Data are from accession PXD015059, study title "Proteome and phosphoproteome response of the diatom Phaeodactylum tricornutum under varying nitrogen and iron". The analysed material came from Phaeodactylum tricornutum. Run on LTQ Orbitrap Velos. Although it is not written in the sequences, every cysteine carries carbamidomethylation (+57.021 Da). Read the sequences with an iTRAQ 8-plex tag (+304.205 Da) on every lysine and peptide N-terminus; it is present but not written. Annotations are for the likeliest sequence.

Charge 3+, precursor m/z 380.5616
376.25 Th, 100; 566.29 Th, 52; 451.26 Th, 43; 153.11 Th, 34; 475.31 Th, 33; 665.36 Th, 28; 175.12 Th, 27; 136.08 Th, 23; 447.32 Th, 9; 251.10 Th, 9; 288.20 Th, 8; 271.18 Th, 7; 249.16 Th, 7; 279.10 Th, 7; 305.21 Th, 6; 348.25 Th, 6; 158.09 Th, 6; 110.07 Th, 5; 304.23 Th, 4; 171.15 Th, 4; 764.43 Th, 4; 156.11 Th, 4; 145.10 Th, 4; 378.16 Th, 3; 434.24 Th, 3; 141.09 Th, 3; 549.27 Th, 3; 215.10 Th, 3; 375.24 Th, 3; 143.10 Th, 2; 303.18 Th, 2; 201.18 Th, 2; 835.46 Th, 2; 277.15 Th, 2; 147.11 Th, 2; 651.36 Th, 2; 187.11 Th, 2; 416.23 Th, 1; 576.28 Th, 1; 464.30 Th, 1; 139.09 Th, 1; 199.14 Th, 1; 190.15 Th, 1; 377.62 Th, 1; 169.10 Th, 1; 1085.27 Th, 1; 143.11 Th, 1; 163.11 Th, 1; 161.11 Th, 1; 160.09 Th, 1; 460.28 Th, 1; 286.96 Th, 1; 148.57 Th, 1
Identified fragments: [(175.12, "y(1)+"), (288.20, "y(2)+"), (451.26, "y(3)+"), (566.29, "y(4)+"), (665.36, "y(5)+"), (376.25, "b(1)+"), (475.31, "b(2)+"), (158.09, "y(1)-NH3+"), (271.18, "y(2)-NH3+"), (434.24, "y(3)-NH3+"), (549.27, "y(4)-NH3+"), (447.32, "a(2)+"), (171.15, "internal VV-CO"), (187.11, "internal VD-CO"), (199.14, "internal VV"), (215.10, "internal VD"), (249.16, "internal YI-CO"), (251.10, "internal DY-CO"), (277.15, "internal YI"), (279.10, "internal DY"), (378.16, "internal VDY"), (136.08, "imm Y"), (305.21, "whole tag")]
Putative IDs: {"AVVDYIR": 0.99}
PTMs: only the fixed ones; Molecular formula: C45[13C]7H86N13[15N]O14; Calculated mass: 1138.6653 Da; Precursor mass error: -2.1 ppm; Intensity explained: 80%; Bonds covered: 6 of 6; Measured neutral mass: 1138.663 Da